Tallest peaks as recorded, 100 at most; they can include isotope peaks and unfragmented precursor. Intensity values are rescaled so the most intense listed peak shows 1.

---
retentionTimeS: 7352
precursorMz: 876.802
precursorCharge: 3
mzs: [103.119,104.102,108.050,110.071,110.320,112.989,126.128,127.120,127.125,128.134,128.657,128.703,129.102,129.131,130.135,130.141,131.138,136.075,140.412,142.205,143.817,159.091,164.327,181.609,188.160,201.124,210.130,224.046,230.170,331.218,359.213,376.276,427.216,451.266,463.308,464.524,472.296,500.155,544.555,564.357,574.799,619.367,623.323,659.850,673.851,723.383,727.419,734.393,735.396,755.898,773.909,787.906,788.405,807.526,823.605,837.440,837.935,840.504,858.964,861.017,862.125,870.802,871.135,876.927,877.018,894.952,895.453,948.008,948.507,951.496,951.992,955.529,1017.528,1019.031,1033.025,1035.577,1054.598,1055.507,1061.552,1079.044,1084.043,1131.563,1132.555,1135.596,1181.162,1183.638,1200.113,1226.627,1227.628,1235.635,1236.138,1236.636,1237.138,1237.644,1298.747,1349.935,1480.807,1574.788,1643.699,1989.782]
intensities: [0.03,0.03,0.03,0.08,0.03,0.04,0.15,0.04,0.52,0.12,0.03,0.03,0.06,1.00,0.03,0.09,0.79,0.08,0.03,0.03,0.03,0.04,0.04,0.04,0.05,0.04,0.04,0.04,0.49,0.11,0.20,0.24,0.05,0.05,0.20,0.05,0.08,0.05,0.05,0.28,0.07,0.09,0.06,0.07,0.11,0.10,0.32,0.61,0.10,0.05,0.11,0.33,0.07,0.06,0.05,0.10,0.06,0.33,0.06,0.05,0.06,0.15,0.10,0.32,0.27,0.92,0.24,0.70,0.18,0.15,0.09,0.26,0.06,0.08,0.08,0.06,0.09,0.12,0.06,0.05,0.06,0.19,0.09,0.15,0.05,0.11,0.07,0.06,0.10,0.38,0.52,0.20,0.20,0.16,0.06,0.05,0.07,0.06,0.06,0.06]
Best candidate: (tmt)-EIFDSRGNPTVEVDLYTSK(tmt) (confidence 0.99)
Calculated mass: 2627.3848 Da | Intensity explained: 71% | Cleavages seen: 15 of 18 | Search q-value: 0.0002 | Organism: Felis catus | Order taken from the database: S5-N8
Ions assigned: 126.128 tag reporter | 127.120 tag reporter | 127.125 tag reporter | 128.134 tag reporter | 129.131 tag reporter | 130.135 tag reporter | 130.141 tag reporter | 131.138 tag reporter | 136.075 Imm-Y | 201.124 TV internal | 230.170 whole tag | 331.218 a1+ | 359.213 b1+ | 376.276 y1+ | 427.216 PTVE internal | 463.308 y2+ | 472.296 b2+ | 564.357 y3+ | 574.799 b8++ | 619.367 b3+ | 623.323 b9++ | 673.851 b10++ | 723.383 b11++ | 727.419 y4+ | 734.393 b4+ | 735.396 b4+ isotope | 787.906 b12++ | 788.405 b12++ isotope | 837.440 b13++ | 837.935 b13++ isotope | 840.504 y5+ | 870.802 prec-H2O+++ | 871.135 prec-H2O+++ isotope | 894.952 b14++ | 895.453 b14++ isotope | 948.008 y15++ | 948.507 y15++ isotope | 951.496 b15++ | 951.992 b15++ isotope | 955.529 y6+ | 1017.528 b7-NH3+ | 1033.025 b16++ | 1054.598 y7+ | 1131.563 b8-NH3+ | 1135.596 y18++ | 1183.638 y8+ | 1227.628 b9-H2O+ | 1480.807 y11+ | 1574.788 b12+

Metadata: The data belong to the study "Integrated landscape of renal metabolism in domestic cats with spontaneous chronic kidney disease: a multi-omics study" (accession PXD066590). The sample comes from Felis catus. Experimental condition: material: kidney medulla. The peptides result from digestion with trypsin. The experiment used Orbitrap Fusion Lumos as its mass spectrometer.